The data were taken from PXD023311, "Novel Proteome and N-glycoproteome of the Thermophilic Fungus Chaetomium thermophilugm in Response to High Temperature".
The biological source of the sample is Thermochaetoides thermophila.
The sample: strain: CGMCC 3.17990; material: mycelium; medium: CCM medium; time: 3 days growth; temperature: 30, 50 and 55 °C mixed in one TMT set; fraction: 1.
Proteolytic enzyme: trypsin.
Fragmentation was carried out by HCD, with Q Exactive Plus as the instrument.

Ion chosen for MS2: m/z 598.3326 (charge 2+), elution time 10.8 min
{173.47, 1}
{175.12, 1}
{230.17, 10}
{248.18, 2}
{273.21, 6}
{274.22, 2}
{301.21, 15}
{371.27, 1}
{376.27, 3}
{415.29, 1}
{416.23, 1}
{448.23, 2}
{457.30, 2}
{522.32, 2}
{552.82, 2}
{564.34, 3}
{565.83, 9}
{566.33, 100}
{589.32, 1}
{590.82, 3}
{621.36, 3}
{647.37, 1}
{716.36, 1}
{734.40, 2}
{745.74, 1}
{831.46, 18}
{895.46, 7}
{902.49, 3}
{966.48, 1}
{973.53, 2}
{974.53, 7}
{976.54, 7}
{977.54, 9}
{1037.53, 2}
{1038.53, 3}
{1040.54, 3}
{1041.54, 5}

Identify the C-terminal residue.
Residue: lysine (K).

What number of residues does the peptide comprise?
Its length is 7 residues.

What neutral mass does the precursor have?
In daltons, 1194.651, from (m/z − 1.00728) × 2.

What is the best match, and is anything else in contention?
(tmt)-APSM(ox)GMK(tmt)
Match confidence: strong, 95%

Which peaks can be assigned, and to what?
tag ion = 230.17; a1 = 273.21; b1 = 301.21; y1 = 376.27; y6-CH4SO^2 = 416.23; y6^2 = 448.23; a3 = 457.30; y3 = 564.34; precursor-CH4SO^2 = 566.33; precursor-H2O^2 = 589.32; y4-CH4SO = 647.37; y5-CH4SO = 734.40; y6-CH4SO = 831.46; y6 = 895.46